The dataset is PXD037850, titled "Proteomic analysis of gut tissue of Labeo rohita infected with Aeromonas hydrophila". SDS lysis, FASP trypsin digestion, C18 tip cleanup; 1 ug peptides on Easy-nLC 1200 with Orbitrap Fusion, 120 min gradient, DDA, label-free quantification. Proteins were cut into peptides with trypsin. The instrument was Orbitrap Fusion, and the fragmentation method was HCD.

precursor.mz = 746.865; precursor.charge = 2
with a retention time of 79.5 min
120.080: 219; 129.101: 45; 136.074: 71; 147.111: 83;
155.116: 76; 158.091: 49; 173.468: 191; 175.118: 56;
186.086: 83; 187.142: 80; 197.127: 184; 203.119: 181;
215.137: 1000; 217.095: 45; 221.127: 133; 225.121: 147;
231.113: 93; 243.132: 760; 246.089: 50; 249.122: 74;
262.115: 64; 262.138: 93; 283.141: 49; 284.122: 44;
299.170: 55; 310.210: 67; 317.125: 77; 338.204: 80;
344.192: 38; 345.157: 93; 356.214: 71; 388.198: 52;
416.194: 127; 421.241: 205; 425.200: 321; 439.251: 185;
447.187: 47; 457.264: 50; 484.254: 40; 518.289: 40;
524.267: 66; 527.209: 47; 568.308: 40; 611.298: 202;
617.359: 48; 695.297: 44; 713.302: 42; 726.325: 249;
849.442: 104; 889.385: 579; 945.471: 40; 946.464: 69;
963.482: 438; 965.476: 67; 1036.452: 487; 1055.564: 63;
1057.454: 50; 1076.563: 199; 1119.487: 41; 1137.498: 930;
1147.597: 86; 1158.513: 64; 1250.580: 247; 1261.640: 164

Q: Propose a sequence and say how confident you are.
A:
1. ELITFYDSVYDK - 99%

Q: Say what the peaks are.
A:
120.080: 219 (immonium F); 129.101: 45 (y1-18); 136.074: 71 (immonium Y); 147.111: 83 (y1);
155.116: 76 (none); 158.091: 49 (none); 173.468: 191 (none); 175.118: 56 (none);
186.086: 83 (none); 187.142: 80 (none); 197.127: 184 (none); 203.119: 181 (none);
215.137: 1000 (a2); 217.095: 45 (none); 221.127: 133 (internal TF-28); 225.121: 147 (b2-18);
231.113: 93 (none); 243.132: 760 (b2); 246.089: 50 (none); 249.122: 74 (internal TF);
262.115: 64 (none); 262.138: 93 (y2); 283.141: 49 (none); 284.122: 44 (none);
299.170: 55 (none); 310.210: 67 (none); 317.125: 77 (none); 338.204: 80 (b3-18);
344.192: 38 (none); 345.157: 93 (none); 356.214: 71 (b3); 388.198: 52 (none);
416.194: 127 (none); 421.241: 205 (none); 425.200: 321 (y3); 439.251: 185 (b4-18);
447.187: 47 (none); 457.264: 50 (b4); 484.254: 40 (none); 518.289: 40 (none);
524.267: 66 (y4); 527.209: 47 (internal TFYD); 568.308: 40 (none); 611.298: 202 (y5);
617.359: 48 (none); 695.297: 44 (none); 713.302: 42 (none); 726.325: 249 (y6);
849.442: 104 (none); 889.385: 579 (y7); 945.471: 40 (none); 946.464: 69 (none);
963.482: 438 (none); 965.476: 67 (none); 1036.452: 487 (y8); 1055.564: 63 (none);
1057.454: 50 (none); 1076.563: 199 (none); 1119.487: 41 (y9-18); 1137.498: 930 (y9);
1147.597: 86 (none); 1158.513: 64 (none); 1250.580: 247 (y10); 1261.640: 164 (none)
Further peaks fit a co-eluting peptide: VMNAINTMVETLR [z=2] - y1 175.118, b2 231.113, b3 345.157, b4 416.194, y4 518.289, y5 617.359, y7 849.442, y8 963.482, y9 1076.563, y10 1147.597, y11 1261.640